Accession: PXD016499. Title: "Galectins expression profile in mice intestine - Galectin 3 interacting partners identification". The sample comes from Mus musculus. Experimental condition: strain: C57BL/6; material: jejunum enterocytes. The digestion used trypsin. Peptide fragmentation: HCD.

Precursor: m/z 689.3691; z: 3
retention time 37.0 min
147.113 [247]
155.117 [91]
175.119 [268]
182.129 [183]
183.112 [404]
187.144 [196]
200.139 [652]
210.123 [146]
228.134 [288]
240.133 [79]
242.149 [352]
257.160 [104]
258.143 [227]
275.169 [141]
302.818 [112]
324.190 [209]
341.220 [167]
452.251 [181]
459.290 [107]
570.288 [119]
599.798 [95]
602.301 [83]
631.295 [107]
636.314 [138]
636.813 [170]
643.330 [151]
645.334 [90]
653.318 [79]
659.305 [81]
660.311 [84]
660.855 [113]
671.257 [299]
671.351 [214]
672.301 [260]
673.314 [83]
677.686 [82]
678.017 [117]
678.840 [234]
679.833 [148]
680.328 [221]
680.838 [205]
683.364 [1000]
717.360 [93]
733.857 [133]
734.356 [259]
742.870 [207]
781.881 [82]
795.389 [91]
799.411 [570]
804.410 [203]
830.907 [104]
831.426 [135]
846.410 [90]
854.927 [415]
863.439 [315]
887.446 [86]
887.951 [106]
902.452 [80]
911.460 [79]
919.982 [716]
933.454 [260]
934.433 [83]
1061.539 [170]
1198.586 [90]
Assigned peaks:
- 147.11: y1
- 200.14: a2
- 210.12: b2-H2O
- 228.13: b2
- 242.15: internal LQ
- 257.16: y2-H2O
- 258.14: y2-NH3
- 275.17: y2
- 324.19: b3-NH3
- 341.22: b3
- 452.25: b4-NH3
- 459.29: y4
- 599.80: y10^2
- 643.33: y11^2
- 678.84: y12^2
- 683.36: precursor-H2O^3
- 733.86: y13-H2O^2
- 734.36: y13-NH3^2
- 742.87: y13^2
- 795.39: b14-H2O^2
- 799.41: y14^2
- 804.41: y7
- 830.91: b15-H2O^2
- 854.93: y15-NH3^2
- 863.44: y15^2
- 887.45: b16-H2O^2
- 887.95: b16-NH3^2
- 911.46: y16-NH3^2
- 919.98: y16^2
- 933.45: y8
- 1061.54: y9
- 1198.59: y10
Candidate peptides:
#1 QVLQLQASHKESEEALQK (prob. 0.99)
Modified residues: none
Elemental formula: C88H148N26O31
Calculated mass: 2065.0804 Da
Mass error: +2.5 ppm
Share of listed intensity explained: 64%
Cleavages seen: 13 of 17
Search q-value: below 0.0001
Neutral mass: 2065.085 Da
Residues the ladder does not order: Q1-V2, S12-E14, A15-L16